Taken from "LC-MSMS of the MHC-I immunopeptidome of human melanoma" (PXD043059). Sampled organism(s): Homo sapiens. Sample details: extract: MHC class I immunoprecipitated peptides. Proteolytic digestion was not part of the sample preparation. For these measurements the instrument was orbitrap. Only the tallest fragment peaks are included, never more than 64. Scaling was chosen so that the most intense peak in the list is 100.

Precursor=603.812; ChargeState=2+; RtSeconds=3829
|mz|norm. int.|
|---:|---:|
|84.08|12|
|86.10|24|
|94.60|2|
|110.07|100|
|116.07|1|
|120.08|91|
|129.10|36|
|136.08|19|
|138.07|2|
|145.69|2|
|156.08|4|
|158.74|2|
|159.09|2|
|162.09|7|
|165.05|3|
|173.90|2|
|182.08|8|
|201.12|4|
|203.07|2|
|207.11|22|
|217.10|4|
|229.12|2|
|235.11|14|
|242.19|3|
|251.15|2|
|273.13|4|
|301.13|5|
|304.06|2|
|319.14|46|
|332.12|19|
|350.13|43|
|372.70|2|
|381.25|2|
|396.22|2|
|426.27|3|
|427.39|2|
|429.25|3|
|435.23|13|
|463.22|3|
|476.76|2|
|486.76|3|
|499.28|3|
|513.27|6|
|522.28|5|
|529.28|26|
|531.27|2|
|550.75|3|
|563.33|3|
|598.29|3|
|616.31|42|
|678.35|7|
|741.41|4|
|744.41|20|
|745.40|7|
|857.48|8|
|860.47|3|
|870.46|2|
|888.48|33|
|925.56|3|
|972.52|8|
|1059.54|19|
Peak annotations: imm K-NH3 (84.08) | imm L/I (86.10) | imm H (110.07) | imm F (120.08) | imm Y (136.08) | y1 (182.08) | int DL-CO (201.12) | int SD (203.07) | a2 (207.11) | b2-H2O (217.10) | int DL (229.12) | b2 (235.11) | int LK (242.19) | int LH (251.15) | y2-H2O (301.13) | y2 (319.14) | b3-H2O (332.12) | b3 (350.13) | y6++ (372.70) | int LKSP (426.27) | y7++ (429.25) | a4 (435.23) | b4 (463.22) | y8++ (486.76) | b9++ (513.27) | y4 (529.28) | y5-H2O (598.29) | y5 (616.31) | b6 (678.35) | y6 (744.41) | y7 (857.48) | b8-H2O (870.46) | b8 (888.48) | y8 (972.52) | y9 (1059.54)
Peptide matches:
#1 FSDLKSPLHY [firm, 99%]
Modified residues: none
Molecular formula: C57H83N13O16
Monoisotopic mass: 1205.6081 Da
Bonds covered: 8 of 9
Protein match: Type 2 lactosamine alpha-2,3-sialyltransferase (ST3GAL6, Q9Y274)
Observed mass: 1205.609 Da
Stretches of unproven order: P7-L8